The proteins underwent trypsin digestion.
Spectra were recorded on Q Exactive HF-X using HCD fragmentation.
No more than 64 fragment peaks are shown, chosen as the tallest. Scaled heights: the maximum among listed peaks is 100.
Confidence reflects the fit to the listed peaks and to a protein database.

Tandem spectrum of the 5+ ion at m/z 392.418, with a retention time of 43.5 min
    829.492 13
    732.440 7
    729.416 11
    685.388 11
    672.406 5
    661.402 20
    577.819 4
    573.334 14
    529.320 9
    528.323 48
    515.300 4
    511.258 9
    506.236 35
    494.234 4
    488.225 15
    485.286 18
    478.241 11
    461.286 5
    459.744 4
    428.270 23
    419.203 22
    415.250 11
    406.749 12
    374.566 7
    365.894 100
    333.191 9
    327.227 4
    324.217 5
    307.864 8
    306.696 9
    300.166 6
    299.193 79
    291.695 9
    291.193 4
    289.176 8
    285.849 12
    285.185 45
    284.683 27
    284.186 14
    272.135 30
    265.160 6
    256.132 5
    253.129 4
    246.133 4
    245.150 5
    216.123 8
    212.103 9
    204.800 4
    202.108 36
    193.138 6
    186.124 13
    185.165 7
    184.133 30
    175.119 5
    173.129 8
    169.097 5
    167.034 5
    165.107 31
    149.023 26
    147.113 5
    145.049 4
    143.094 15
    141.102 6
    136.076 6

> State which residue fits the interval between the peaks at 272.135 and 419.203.
A residue mass of 147.068, that of phenylalanine (F), matches the observed gap of 147.068.

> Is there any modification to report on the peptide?
No reportable modification.

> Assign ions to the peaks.
147.11 -> y1 +K, 333.19 -> y2 +W, 461.29 -> y3 +K, 661.40 -> y5 +SI, 732.44 -> y6 +A, 829.49 -> y7 +P, 415.25 -> y7 2+, 577.82 -> y10 2+ +NPN, 272.14 -> b2 +RD, 419.20 -> b3 +F, 506.24 -> b4 +S, 459.74 -> b8 2+, 488.23 -> b4-H2O, 478.24 -> a4

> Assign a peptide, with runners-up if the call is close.
RDFSIGKNPNPASIKWK, confident

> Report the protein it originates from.
Photosystem I reaction center subunit II (psaD, D1J785), residues 116 to 132.

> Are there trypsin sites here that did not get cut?
After R1, K7 and K15; 3 in total.